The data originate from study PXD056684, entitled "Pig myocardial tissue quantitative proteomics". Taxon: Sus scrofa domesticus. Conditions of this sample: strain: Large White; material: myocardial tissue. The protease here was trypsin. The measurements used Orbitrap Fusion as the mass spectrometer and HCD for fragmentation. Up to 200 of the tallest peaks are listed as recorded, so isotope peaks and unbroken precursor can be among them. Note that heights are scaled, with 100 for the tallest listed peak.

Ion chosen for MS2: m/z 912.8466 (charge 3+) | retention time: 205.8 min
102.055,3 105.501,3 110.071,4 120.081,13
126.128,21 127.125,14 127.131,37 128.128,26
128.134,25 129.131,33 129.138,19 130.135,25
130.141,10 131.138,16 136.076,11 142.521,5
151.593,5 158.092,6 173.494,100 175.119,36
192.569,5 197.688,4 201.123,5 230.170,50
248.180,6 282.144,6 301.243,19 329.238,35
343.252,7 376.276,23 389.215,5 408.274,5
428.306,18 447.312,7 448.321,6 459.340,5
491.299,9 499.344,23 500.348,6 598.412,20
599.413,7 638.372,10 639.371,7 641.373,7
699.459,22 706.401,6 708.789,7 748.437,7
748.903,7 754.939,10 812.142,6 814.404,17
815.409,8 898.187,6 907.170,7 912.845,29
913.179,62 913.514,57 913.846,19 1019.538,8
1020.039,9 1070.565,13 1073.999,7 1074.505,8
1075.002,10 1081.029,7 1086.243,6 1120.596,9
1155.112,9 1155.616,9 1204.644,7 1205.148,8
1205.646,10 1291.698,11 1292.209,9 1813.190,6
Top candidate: (tmt)-VVAVTPTTLELNWLRPQAEVDR
Match confidence: high, 90%
Mods: a TMT 6/10/11-plex tag on the N-terminus
Elemental formula: C120[13C]4H203N32[15N]O36
Mass error: +0.2 ppm
Share of listed intensity explained: 66%
Measured neutral mass: 2735.518 Da
Order not fixed by the main ion series: P6-E10, L11-R15, P16-E19, V20-D21
Identified fragments: 175.12: y1, 389.22: y3, 814.40: y7, 748.90: y12++, 1019.54: y17++, 1155.11: y20++, 1204.64: y21++, 329.24: b1, 428.31: b2, 499.34: b3, 598.41: b4, 699.46: b5, 158.09: y1-NH3, 301.24: a1, 907.17: prec-NH3+++, 912.85: prec+++, 102.06: imm. E, 230.17: tag ion, 126.13: reporter ion, 127.13: reporter ion, 127.13: reporter ion, 128.13: reporter ion, 128.13: reporter ion, 129.13: reporter ion, 129.14: reporter ion, 130.14: reporter ion, 130.14: reporter ion, 131.14: reporter ion, 500.35: b3 isotope, 599.41: b4 isotope, 815.41: y7 isotope, 913.18: prec+++ isotope, 913.51: prec+++ 2nd isotope, 913.85: prec+++ 3rd isotope, 1020.04: y17++ isotope, 1155.62: y20++ isotope, 1205.15: y21++ isotope, 1205.65: y21++ 2nd isotope